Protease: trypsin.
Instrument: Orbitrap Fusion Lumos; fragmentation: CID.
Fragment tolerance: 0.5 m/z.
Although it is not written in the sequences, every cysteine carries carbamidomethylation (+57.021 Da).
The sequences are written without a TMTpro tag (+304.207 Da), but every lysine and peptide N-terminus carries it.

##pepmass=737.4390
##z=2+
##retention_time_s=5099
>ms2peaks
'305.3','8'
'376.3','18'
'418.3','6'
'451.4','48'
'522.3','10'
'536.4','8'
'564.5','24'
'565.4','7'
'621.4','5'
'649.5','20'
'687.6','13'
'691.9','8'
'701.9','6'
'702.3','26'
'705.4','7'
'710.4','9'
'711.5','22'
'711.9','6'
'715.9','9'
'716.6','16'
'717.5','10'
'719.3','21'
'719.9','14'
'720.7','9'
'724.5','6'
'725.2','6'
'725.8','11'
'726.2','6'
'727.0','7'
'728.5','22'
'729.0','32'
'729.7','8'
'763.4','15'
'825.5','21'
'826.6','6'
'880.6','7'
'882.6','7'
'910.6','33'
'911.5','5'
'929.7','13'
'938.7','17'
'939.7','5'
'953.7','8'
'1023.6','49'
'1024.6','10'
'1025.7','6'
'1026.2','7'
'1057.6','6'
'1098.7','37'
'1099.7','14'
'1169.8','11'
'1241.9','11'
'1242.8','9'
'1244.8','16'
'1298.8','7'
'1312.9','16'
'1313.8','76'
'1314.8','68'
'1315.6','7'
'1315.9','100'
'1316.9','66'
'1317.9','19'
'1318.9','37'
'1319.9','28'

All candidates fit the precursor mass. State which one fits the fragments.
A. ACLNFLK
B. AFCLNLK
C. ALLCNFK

A

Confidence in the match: firm, 99%
Assignments: b6 1023.6, y1 451.4, y6 1098.7, b5 910.6, y2 564.5, y3 711.5, precursor-H2O^2 728.5, y4 825.5, b3 649.5, b1 376.3, y5 938.7, b4 763.4, y6 isotope 1099.7, b6 isotope 1024.6, b2 536.4, a5 882.6, y2 isotope 565.4, y4 isotope 826.6, y5 isotope 939.7, a3 621.4, b5 isotope 911.5